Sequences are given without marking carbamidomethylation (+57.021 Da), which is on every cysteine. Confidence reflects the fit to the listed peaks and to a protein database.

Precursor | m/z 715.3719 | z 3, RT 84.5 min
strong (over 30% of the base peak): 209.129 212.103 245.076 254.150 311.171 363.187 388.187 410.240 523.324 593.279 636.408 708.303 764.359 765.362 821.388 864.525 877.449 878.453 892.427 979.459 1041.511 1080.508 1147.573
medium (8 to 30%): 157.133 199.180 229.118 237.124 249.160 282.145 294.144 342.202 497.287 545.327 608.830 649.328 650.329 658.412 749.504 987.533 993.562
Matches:
#1 NPVVLLLDEATSALDTESEK (confident, 99%)
Precursor mass error: +2.0 ppm
Explained intensity: 56%
Protein: Mitochondrial potassium channel ATP-binding subunit (PSYICH_LOCUS4098, A0A9P0GAV1)
Position in protein: 592-611
Protein's organism: Psylliodes chrysocephalus
Precursor neutral mass: 2143.094 Da
Order not shown by the fragments: N1-P2, L7-D8, T16-E17, S18-K20
Annotation: y3 (363.187); y5 (593.279); y6 (708.303); y7 (821.388); y8 (892.427); y9 (979.459); y10 (1080.508); b2 (212.103); b3 (311.171); b4 (410.240); b5 (523.324); b6 (636.408); b8 (864.525); b9 (993.562); b3-NH3 (294.144); internal-LD (229.118); internal-DE (245.076); internal-LLD (342.202)

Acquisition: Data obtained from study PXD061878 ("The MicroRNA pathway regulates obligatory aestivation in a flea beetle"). The sample was sourced from Psylliodes chrysocephalus. Conditions of this sample: material: whole body, adult females (pool of 4). The proteins were cleaved with trypsin. Peptides were fragmented with HCD and the spectra were recorded on Q Exactive.